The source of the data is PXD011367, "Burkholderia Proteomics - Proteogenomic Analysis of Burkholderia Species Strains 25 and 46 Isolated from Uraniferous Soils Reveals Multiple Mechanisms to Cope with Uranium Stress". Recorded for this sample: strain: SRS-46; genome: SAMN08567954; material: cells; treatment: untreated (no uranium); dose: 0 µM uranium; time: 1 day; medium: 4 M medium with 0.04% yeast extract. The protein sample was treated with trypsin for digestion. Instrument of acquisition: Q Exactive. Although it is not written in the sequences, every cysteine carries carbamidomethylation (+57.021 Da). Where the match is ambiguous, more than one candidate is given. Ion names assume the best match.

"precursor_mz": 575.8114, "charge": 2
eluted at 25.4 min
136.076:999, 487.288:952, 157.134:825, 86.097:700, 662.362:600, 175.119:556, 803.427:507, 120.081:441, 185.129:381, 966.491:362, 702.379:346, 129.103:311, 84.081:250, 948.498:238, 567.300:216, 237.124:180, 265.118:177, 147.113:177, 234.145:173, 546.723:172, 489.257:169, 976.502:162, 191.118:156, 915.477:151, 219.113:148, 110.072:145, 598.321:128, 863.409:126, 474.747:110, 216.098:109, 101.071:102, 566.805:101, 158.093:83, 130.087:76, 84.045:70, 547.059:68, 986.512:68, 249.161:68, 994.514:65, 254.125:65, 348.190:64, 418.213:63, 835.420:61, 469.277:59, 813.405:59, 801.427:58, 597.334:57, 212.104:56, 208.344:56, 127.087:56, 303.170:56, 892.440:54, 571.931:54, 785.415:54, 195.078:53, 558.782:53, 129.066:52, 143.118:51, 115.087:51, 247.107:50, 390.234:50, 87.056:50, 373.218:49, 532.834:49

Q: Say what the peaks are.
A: Y immonium (136.08), y(5) (487.29), a(2) (157.13), L/I immonium (86.10), y(8) (803.43), b(2) (185.13), y(9) (966.49), y(7) (702.38), y(1)-H2O (129.10), K-NH3 immonium (84.08), parent-NH3++ (567.30), int. YT-CO (237.12), int. YT (265.12), y(1) (147.11), y(2) (234.15), y(6)-NH3 (598.32), y(9)-H2O++ (474.75), int. SQ (216.10), Q immonium (101.07), parent-H2O++ (566.81), y(1)-NH3 (130.09), Q-NH3 immonium (84.05), b(3) (348.19), y(5)-H2O (469.28), y(6)-H2O (597.33), y(8)-H2O (785.42), int. YT-H2O (247.11), y(4) (390.23)

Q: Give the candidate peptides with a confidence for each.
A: ALYTSQPGVSK (0.99)

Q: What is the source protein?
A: Bacterial regulatory helix-turn-helix, lysR family protein (DM43_5296, A0AA88Z4W4, Burkholderia cepacia), residues 25 to 35; number of other genes with the same peptide: 5.

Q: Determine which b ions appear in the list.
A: b2 and b3.

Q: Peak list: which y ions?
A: y1, y2, y4, y5, y7, y8 and y9.